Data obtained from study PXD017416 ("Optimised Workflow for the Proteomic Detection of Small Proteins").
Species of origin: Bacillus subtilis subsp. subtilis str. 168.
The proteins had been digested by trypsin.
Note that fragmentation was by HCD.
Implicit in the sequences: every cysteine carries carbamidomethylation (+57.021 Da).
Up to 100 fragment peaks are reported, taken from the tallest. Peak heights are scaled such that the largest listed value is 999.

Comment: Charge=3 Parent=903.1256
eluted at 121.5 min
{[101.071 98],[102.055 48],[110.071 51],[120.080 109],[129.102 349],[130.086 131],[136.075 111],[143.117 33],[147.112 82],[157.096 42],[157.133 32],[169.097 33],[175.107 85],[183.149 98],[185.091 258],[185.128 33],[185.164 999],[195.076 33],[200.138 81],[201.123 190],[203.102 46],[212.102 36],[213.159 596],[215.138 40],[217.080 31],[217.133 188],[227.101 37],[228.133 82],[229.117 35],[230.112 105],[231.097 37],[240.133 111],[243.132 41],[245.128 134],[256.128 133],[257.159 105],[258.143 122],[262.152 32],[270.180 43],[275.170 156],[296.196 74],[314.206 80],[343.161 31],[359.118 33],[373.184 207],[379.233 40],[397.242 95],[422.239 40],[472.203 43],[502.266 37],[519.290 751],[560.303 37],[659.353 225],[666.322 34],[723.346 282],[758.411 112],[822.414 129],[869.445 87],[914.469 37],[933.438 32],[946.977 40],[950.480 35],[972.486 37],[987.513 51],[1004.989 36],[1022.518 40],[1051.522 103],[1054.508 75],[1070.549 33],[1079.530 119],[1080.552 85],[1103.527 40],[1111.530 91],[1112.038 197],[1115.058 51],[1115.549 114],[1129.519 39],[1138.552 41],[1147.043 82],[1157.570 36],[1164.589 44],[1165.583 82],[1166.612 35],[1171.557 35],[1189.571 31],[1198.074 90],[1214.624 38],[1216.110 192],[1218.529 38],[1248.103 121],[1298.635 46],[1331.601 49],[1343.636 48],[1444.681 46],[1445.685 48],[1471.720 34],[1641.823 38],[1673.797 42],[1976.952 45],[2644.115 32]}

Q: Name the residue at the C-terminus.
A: K (lysine).

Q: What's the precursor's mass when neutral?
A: Mass (neutral) 2706.355 Da, computed as (m/z − 1.00728) × 3.

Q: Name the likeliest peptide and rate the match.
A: IVTTANTDEEARELLTQVGM(ox)PFQK (prob. 0.99)

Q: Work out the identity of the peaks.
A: Q immonium at 101.071, E immonium at 102.055, F immonium at 120.080, y_1-H2O+ at 129.102, y_1-NH3+ at 130.086, y_1+ at 147.112, internal-VG at 157.096, internal-TT-CO at 175.107, internal-TT-H2O at 185.091, a_2+ at 185.164, internal-QV-CO at 200.138, internal-VT at 201.123, internal-TT at 203.102, internal-TQ-H2O at 212.102, b_2+ at 213.159, internal-LT at 215.138, internal-TD at 217.080, internal-PF-CO at 217.133, internal-QV at 228.133, internal-TQ at 230.112, internal-EL at 243.132, internal-PF at 245.128, y_2-H2O+ at 257.159, y_2-NH3+ at 258.143, y_2+ at 275.170, b_3-H2O+ at 296.196, b_3+ at 314.206, internal-PFQ at 373.184, b_4-H2O+ at 397.242, y_3+ at 422.239, y_4-NH3+ at 502.266, y_4+ at 519.290, y_5+ at 666.322, y_6+ at 723.346, y_7-CH4SO+ at 758.411, y_7+ at 822.414, y_8-NH3+ at 933.438, y_8+ at 950.480, y_18-CH4SO++ at 1022.518, y_9+ at 1051.522, y_18++ at 1054.508, y_19-CH4SO++ at 1079.530, y_19++ at 1111.530, y_19++ iso1 at 1112.038, y_20-CH4SO++ at 1115.058, y_20-NH3++ at 1138.552, y_20++ at 1147.043, y_10+ at 1164.589, y_22-CH4SO++ at 1216.110, y_22++ at 1248.103